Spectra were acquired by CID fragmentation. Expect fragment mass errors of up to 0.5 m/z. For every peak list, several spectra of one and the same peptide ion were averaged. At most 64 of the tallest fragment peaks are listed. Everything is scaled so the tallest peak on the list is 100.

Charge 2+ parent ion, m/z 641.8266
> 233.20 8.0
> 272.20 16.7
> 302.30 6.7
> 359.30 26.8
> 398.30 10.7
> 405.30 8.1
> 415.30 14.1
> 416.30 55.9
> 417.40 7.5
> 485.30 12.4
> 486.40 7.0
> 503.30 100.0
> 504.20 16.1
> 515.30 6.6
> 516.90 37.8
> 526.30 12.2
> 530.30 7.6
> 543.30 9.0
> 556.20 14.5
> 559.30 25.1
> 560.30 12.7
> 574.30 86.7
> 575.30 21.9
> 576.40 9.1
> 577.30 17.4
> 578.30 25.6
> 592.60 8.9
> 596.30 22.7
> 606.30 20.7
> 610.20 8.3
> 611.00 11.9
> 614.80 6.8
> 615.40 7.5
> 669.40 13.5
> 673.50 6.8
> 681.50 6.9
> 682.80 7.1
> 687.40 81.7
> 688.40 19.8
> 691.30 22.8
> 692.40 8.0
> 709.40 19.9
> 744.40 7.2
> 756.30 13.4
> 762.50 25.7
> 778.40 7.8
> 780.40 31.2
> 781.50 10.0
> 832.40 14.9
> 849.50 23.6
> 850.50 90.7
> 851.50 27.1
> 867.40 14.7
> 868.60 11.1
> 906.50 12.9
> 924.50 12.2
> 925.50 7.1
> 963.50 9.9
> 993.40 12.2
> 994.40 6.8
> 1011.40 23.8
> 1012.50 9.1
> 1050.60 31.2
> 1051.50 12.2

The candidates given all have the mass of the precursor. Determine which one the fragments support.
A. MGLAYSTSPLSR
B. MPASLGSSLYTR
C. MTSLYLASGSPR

Option C, MTSLYLASGSPR.

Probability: 0.99
Ion assignments: b2 (233.20), y2 (272.20), y3 (359.30), a4 (405.30), b4-H2O (415.30), y4 (416.30), y4 iso1 (417.40), y5-H2O (485.30), y5 (503.30), y5 iso1 (504.20), y10-H2O++ (516.90), y6 (574.30), y6 iso1 (575.30), b5-H2O (578.30), b5 (596.30), y7-H2O (669.40), y7 (687.40), y7 iso1 (688.40), b6-H2O (691.30), b6-H2O iso1 (692.40), b6 (709.40), b7-H2O (762.50), b7 (780.40), b7 iso1 (781.50), b8-H2O (849.50), y8 (850.50), y8 iso1 (851.50), b8 (867.40), b9-H2O (906.50), b9 (924.50), b9 iso1 (925.50), y9 (963.50), b10 (1011.40), b10 iso1 (1012.50), y10 (1050.60), y10 iso1 (1051.50)